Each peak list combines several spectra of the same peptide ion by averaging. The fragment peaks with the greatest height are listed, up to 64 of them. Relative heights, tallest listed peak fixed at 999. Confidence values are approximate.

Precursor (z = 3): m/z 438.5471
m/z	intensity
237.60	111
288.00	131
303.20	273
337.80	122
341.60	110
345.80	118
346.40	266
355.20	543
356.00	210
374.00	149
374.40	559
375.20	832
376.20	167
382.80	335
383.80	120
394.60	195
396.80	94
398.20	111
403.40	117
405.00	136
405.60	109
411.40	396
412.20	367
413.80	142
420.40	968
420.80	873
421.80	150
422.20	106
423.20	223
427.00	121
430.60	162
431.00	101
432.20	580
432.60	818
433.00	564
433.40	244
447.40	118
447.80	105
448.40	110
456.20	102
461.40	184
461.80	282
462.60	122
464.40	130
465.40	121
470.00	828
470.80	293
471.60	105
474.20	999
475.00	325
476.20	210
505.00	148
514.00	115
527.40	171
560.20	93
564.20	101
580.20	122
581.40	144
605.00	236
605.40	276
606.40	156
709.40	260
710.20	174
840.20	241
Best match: DAHQQEMVSLR
Confidence: very strong
Modified residues: none | Monoisotopic mass: 1312.6194 Da | Share of listed intensity explained: 41% | Cleavages seen: 7 of 10
Matched peaks: 474.20: y4; 420.40: b7²⁺; 375.20: y3; 470.00: b8²⁺; 432.60: p-H2O³⁺; 432.20: y7²⁺; 355.20: b6²⁺; 605.40: y5; 303.20: y5²⁺; 840.20: b7; 376.20: y3 iso1; 288.00: y2; 580.20: b5; 514.00: b9²⁺; 564.20: y9²⁺

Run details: Organism(s): Danio rerio. The experiment used CID for fragmentation. MS2 resolution: low (0.5 m/z tolerance).